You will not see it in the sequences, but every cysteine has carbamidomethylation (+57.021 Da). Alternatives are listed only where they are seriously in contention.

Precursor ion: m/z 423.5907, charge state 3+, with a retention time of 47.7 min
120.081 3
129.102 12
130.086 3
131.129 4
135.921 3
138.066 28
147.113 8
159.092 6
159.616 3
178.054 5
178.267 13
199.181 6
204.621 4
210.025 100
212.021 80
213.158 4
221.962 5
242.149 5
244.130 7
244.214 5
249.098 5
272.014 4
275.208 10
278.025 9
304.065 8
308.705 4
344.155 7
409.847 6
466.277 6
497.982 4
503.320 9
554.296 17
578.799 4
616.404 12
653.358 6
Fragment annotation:
147.11  y1 +K
275.21  y2 +K
503.32  y4 +LD
616.40  y5 +L
308.71  y5^2
344.16  b3 +[+43.0058]-GKD
554.30  b5 +PL
653.36  b6 +V
129.10  y1-H2O
130.09  y1-NH3
Potential peptides:
#1 [+43.0058]-GKDPLVLLDKK (moderate)
Measured neutral mass: 1267.750 Da

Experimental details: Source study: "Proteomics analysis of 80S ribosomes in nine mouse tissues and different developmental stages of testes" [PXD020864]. The sample was sourced from Mus musculus. Experimental condition: material: brain; time: adult; extract: 80S ribosome (monosome) proteins. Proteolytic enzyme: trypsin. Setup: Orbitrap Fusion Lumos, HCD.